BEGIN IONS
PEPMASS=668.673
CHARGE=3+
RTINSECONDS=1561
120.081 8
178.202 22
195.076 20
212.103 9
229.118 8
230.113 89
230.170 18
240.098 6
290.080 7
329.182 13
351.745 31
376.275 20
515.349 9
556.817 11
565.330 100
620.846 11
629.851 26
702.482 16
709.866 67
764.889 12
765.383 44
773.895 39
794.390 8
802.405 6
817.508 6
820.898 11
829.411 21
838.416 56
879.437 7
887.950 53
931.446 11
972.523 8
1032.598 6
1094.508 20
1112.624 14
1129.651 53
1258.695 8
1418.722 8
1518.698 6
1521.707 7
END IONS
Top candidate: TQVEQC[Carbamidomethyl]EPTNDAVRK[TMT6plex] (confidence 0.99)
PTMs: carbamidomethylation on C6 and a TMT 6/10/11-plex tag on K15; Formula: C79[13C]4H139N24[15N]O30S; Protein's organism: Mus musculus; Measured neutral mass: 2002.997 Da
Matched peaks: [(212.103, "b2-H2O+"), (229.118, "internal VE"), (230.113, "b2+"), (230.170, "intact tag"), (290.080, "internal C[Carbamidomethyl]E"), (329.182, "b3+"), (351.745, "y4++"), (376.275, "y1+"), (515.349, "y2-NH3+"), (556.817, "y8-NH3++"), (565.330, "y8++"), (620.846, "y9-H2O++"), (629.851, "y9++"), (702.482, "y4+"), (709.866, "y10++"), (764.889, "y11-H2O++"), (765.383, "y11-NH3++"), (773.895, "y11++"), (817.508, "y5+"), (829.411, "y12-H2O++"), (838.416, "y12++"), (879.437, "y13-NH3++"), (887.950, "y13++"), (1032.598, "y7+"), (1112.624, "y8-NH3+"), (1129.651, "y8+"), (1258.695, "y9+"), (1418.722, "y10+")]

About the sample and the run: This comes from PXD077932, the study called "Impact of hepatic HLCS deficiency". The sample was sourced from Mus musculus. Recorded for this sample: run type: fraction series; material: liver; genotype: Hlcs floxed; time: 24 h fasted; tmt mix: eGFP-injected control and iCre-injected Hlcs liver knockout; fraction: 14. Enzymatic digestion was performed using trypsin. How were the spectra acquired? On Orbitrap Fusion Lumos, using HCD.